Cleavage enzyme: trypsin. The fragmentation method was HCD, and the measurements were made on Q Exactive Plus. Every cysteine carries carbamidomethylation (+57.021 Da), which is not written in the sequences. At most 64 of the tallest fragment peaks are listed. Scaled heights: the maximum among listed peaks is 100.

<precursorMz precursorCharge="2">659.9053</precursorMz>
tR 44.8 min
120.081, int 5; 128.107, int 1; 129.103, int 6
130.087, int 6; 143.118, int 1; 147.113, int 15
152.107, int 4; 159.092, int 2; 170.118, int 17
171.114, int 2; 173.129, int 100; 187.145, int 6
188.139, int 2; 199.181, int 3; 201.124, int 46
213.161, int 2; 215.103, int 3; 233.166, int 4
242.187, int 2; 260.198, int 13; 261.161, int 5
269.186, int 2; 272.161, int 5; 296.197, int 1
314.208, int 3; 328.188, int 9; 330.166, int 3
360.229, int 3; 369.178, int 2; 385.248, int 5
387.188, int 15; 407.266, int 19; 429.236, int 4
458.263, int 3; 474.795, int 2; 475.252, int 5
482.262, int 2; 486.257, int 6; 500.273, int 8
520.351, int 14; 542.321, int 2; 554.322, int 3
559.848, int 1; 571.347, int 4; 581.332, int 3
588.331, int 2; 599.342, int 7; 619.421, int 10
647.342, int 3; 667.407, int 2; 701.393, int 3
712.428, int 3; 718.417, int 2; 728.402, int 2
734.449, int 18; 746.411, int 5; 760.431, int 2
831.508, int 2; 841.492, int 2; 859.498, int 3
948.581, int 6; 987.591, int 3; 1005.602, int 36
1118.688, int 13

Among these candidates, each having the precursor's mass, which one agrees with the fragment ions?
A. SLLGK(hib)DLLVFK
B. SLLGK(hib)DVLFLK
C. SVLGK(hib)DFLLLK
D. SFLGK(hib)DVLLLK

SLLGK(hib)DVLFLK, option B. How many b and y ions match? 10 for A, 13 for B, 3 for C and 2 for D.

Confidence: probable, 90%
Interpreted peaks:
ion	m/z
y1+	147.113
y2+	260.198
y3+	407.266
y4+	520.351
y5+	619.421
y6+	734.449
y7+	948.581
y7++	474.795
y8+	1005.602
y9+	1118.688
y9++	559.848
b2+	201.124
b3+	314.208
y1-H2O+	129.103
y1-NH3+	130.087
y2-H2O+	242.187
y8-H2O+	987.591
b3-H2O+	296.197
a2+	173.129
int(LG-CO)	143.118
int(LG)	171.114
int(VL)	213.161
int(DV)	215.103
int(LF-CO)	233.166
int(LF)	261.161
int(GK(hib))	272.161
int(DVL)	328.188
int(K(hib)D)	330.166
int(VLF)	360.229
int(LGK(hib))	385.248
int(GK(hib)D)	387.188
int(K(hib)DV)	429.236
int(GK(hib)DV)	486.257
int(LGK(hib)D)	500.273
int(K(hib)DVL)	542.321
Imm-F	120.081